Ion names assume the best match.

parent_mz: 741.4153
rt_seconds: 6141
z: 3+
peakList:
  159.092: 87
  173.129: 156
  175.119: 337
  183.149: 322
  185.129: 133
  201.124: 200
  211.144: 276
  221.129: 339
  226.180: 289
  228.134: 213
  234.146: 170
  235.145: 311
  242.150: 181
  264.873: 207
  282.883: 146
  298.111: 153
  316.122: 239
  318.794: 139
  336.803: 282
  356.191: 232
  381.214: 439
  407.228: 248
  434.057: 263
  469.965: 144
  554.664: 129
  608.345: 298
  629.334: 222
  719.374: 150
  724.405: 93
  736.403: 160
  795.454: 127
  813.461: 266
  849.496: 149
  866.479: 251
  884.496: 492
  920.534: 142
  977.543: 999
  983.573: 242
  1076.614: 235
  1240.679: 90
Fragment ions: 234.146 = y2 | 381.214 = y3 | 608.345 = y5 | 736.403 = y6 | 849.496 = y7 | 920.534 = y8 | 977.543 = y9 | 1076.614 = y10 | 629.334 = b6 | 813.461 = b8 | 884.496 = b9 | 983.573 = b10 | 719.374 = y6-17 | 724.405 = b7-18 | 795.454 = b8-18 | 866.479 = b9-18 | 183.149 = PL-28 internal | 185.129 = LA internal | 211.144 = PL internal | 228.134 = NI internal | 242.150 = LQ internal
Matches:
1) LGM(+15.99)TPLLAAVYVGALQNIFSK | confident
Chemical formula: C103H168N24O28S
Theoretical neutral mass: 2221.2181 Da
Precursor error: +2.7 ppm
Share of listed intensity explained: 58%
Bonds covered: 12 of 20
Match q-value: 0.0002
Neutral mass: 2221.224 Da
Residues the ladder does not order: L1-L6, L7-A8, N17-I18, S20-K21

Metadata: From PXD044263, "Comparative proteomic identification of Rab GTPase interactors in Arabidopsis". The sample under study is from Arabidopsis thaliana. Recorded for this sample: strain: Col-0; material: roots; treatment: naphthyl acetic acid; dose: 5 µM; time: 3 days after treatment (17 days growth); medium: 0.3x Murashige and Skoog, 1% sucrose, liquid; extract: anti-GFP co-immunoprecipitation of crosslinked microsomes. The enzyme used for digestion was trypsin. The measurements were made on Q Exactive.